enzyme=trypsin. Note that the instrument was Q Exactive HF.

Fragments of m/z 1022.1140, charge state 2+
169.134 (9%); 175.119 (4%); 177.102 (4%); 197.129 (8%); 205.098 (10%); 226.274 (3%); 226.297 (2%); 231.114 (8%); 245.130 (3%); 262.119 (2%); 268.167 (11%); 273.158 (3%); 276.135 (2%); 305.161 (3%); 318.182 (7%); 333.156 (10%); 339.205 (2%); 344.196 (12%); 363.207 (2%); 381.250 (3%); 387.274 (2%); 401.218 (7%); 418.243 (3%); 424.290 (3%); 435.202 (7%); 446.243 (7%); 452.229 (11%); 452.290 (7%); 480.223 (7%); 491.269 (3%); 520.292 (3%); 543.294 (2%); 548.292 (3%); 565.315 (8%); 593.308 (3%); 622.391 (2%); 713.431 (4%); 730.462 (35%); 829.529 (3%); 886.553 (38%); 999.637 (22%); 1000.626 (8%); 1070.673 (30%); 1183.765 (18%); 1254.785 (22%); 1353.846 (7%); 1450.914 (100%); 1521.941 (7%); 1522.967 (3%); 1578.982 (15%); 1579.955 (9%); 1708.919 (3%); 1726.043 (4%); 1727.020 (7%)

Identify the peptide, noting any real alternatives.
1. GFIFGAPVALALGVPFVLVR (99%)

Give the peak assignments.
m/z 169.134: PV-CO internal
m/z 175.119: y1+
m/z 177.102: a2+
m/z 197.129: PV internal
m/z 205.098: b2+
m/z 245.130: PF internal
m/z 268.167: APV internal
m/z 276.135: FGA internal
m/z 318.182: b3+
m/z 339.205: APVA internal
m/z 344.196: VPF internal
m/z 381.250: PVAL internal
m/z 387.274: y3+
m/z 401.218: GVPF internal
m/z 452.290: PVALA internal
m/z 565.315: a6+
m/z 593.308: b6+
m/z 713.431: y6-NH3+
m/z 730.462: y6+
m/z 829.529: y7+
m/z 886.553: y8+
m/z 999.637: y9+
m/z 1070.673: y10+
m/z 1183.765: y11+
m/z 1254.785: y12+
m/z 1450.914: y14+
m/z 1521.941: y15+
m/z 1578.982: y16+
m/z 1726.043: y17+